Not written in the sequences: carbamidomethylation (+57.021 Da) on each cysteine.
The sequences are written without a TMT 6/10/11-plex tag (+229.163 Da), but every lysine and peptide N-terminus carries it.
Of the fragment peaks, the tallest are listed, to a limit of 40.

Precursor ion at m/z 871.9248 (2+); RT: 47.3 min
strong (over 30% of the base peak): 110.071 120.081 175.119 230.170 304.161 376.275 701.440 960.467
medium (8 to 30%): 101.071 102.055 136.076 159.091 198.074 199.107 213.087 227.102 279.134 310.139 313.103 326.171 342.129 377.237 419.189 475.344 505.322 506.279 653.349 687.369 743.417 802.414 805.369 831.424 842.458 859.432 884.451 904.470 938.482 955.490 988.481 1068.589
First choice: FEFIGDAVTDDER [99%]
Matched intensity: 38%
Protein match: Rho GTPase-activating protein 10 (ARHGAP10, A1A4S6)
Order not shown by the fragments: I4-D6, A7-D10
Ions assigned: {"102.06": "imm. E", "120.08": "imm. F", "175.12": "y1", "230.17": "intact tag", "304.16": "y2", "377.24": "b1", "419.19": "y3", "506.28": "b2", "653.35": "b3", "805.37": "y7", "938.48": "b6"}

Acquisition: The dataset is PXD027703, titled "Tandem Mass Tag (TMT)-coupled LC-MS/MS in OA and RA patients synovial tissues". The sample was prepared from Homo sapiens. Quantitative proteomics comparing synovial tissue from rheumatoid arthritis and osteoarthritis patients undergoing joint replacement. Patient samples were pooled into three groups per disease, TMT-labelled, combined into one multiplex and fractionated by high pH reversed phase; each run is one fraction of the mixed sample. Experimental condition: run type: fraction series; material: synovial tissue; mixed groups: rheumatoid arthritis pools and osteoarthritis pools; extract: high pH reversed-phase peptide fraction. Protein cleavage by trypsin. Spectra from Q Exactive, fragmentation method HCD.